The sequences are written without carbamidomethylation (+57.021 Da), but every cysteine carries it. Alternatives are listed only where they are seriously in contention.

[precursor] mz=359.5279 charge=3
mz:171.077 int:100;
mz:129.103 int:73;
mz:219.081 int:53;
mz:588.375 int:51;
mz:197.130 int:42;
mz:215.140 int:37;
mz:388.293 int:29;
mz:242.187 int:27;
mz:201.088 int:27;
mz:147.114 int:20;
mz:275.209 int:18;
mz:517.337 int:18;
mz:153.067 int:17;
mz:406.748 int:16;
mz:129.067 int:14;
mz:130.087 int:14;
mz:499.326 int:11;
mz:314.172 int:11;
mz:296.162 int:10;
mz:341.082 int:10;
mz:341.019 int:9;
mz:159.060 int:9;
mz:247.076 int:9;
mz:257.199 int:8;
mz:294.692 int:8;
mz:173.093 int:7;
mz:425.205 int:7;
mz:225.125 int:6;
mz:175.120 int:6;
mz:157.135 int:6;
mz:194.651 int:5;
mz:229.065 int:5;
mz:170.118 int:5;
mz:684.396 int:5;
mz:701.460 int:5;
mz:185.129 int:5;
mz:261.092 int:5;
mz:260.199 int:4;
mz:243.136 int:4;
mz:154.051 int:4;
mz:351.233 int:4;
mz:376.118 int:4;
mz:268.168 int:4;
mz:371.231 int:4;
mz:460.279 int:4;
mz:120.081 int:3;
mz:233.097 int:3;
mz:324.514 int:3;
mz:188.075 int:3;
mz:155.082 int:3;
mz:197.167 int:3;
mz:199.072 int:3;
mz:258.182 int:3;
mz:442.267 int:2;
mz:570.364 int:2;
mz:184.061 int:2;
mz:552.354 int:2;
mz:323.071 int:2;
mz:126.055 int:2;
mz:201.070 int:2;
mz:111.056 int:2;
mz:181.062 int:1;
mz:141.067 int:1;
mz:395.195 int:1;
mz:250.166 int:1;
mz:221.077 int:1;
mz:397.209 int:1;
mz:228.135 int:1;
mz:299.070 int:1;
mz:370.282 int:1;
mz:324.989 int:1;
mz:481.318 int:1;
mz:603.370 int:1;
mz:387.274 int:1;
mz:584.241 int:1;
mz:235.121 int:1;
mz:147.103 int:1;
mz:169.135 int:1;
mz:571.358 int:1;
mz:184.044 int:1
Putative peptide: DMEIAELKK - 0.99
Formula: C46H81N11O16S; Precursor error: +3.3 ppm; Matched intensity: 48%; From protein: Thyroid receptor-interacting protein 11 (TRIP11, Q15643); Protein positions: 772-780; Neutral mass: 1075.562 Da
Ion assignments: y1 at 147.114; y2 at 275.209; y3 at 388.293; y3++ at 194.651; y4 at 517.337; y5 at 588.375; y5++ at 294.692; y6 at 701.460; y6++ at 351.233; b2 at 247.076; b3 at 376.118; y1-H2O at 129.103; y1-NH3 at 130.087; y2-H2O at 257.199; y2-NH3 at 258.182; y3-H2O at 370.282; y4-H2O at 499.326; y4-H2O++ at 250.166; y5-H2O at 570.364; y7-H2O++ at 406.748; b2-H2O at 229.065; a2 at 219.081; int. EIA-H2O at 296.162; int. EIA at 314.172; int. ELK at 371.231; int. AELK at 442.267

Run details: Taxonomy: Homo sapiens. The protease here was trypsin. Fragmentation type: HCD.